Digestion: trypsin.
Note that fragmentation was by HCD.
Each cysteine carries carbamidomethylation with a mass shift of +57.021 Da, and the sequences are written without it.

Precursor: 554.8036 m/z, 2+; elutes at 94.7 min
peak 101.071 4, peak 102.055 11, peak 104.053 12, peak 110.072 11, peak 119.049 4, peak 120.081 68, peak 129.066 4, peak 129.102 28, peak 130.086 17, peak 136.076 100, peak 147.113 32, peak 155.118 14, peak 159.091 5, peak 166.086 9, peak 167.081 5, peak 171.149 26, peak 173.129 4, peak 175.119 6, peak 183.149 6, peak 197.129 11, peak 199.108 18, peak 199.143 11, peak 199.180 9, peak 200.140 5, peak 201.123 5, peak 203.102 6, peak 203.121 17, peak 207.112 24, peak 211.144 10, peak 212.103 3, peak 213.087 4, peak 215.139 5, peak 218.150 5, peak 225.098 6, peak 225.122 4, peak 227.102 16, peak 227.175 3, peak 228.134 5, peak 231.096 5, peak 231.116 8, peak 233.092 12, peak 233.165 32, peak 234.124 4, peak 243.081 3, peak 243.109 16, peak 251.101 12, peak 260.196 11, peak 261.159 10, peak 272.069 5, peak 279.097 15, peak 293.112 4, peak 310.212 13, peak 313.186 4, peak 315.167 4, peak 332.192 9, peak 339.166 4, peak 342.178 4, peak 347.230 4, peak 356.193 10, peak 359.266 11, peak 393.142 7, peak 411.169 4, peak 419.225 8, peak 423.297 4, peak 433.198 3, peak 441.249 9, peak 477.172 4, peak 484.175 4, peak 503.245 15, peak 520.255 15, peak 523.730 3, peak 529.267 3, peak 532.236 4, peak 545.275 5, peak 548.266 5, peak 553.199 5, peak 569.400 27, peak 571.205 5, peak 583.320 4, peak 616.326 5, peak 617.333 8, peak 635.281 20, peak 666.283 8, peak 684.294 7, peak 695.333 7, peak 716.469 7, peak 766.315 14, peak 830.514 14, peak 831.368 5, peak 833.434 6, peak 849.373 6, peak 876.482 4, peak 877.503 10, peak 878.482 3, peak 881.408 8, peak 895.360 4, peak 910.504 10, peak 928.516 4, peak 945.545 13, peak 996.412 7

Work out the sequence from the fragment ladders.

The precursor, m/z 554.8036 with charge state 2+, has neutral mass 1107.593 Da.

y series | from C-terminus | start H2O + H+ (19.018):
y1 147.113: +128.095 = K
y2 260.196: +113.083 = L/I
y3 359.266: +99.070 = V
y5 569.400: +210.134 = a gap that could be L/I + P
y6 716.469: +147.069 = F
y7 830.514: +114.045 = N
y8 945.545: +115.031 = D
From: last y ion; to: whole peptide (MH+); difference: 163.05 = Y

b ladder (N-terminus first), start = proton (1.007):
b2 279.097: +278.090 = a gap that could be D + Y, or F + M, or M + M(+15.99)
b3 393.142: +114.045 = N

Sequence with mass gaps: YDNF<gap 210.134>VLK. Leu and Ile weigh the same, so both are written L.

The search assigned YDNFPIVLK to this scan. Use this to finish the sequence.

Gap 210.134 -> PI (210.137)
Total: 1107.596 Da calculated, 1107.593 Da from the precursor.

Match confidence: 0.99
Ions assigned:
immonium F: 120.081
y1-H2O: 129.102
y1-NH3: 130.086
immonium Y: 136.076
y1: 147.113
a2: 251.101
y2: 260.196
b2: 279.097
internal PIV: 310.212
y3: 359.266
b3: 393.142
internal PIVL: 423.297
y5: 569.400
y6: 716.469
y7: 830.514
y8-NH3: 928.516
y8: 945.545